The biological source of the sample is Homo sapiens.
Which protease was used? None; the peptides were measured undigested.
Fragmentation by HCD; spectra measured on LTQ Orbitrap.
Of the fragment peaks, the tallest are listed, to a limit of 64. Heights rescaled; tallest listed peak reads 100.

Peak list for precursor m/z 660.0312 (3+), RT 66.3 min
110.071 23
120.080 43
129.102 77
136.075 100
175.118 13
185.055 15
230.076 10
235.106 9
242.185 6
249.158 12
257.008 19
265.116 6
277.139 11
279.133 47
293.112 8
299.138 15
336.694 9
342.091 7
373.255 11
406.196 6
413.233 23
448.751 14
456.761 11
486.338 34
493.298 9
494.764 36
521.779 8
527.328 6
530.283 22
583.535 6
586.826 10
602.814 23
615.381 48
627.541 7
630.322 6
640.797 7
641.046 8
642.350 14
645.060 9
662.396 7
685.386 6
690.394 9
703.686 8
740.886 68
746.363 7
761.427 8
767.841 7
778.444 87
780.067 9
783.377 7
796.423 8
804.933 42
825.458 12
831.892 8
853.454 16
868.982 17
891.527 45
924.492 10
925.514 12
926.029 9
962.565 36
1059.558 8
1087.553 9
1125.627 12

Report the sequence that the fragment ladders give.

Precursor record: m/z 660.0312 | charge 3+ | neutral mass 1977.072 Da.

The y ions, taken from the C-terminus, build up from water plus a proton (19.018):
y1 175.118: +156.100 = R
y3 373.255: +198.137 = a gap consistent with V + V
y4 486.338: +113.083 = L/I
y5 615.381: +129.043 = E
y6 778.444: +163.063 = Y
y7 891.527: +113.083 = L/I
y8 962.565: +71.038 = A
y9 1125.627: +163.062 = Y
Gap from the last y ion to MH+: 852.45 = residues left unassigned

b ions: N-terminus first, starting mass one proton (1.007):
b 527.328: +526.321 = residues left unassigned
b 690.394: +163.066 = Y
b 853.454: +163.060 = Y
b 1087.553: +234.099 = a gap that could be A + Y, or F + S, or H + P

These singly charged ions give only part of the sequence: <gap 526.321>YYYALYEL<gap 198.137>R. L = Leu or Ile.

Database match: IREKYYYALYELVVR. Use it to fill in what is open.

The gap of 526.321 is IREK, calculated 526.323.
The gap of 198.137 is VV, calculated 198.137.
Whole peptide: calculated 1977.072 Da, measured 1977.072.

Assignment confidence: 99%
Peak assignments: 136.075 [Y immonium], 175.118 [y1], 336.694 [b5-H2O 2+], 373.255 [y3], 406.196 [LYE internal], 486.338 [y4], 527.328 [b4], 615.381 [y5], 662.396 [a5], 690.394 [b5], 778.444 [y6], 825.458 [a6], 853.454 [b6], 891.527 [y7], 924.492 [y14-NH3 2+], 962.565 [y8], 1059.558 [a8], 1087.553 [b8], 1125.627 [y9]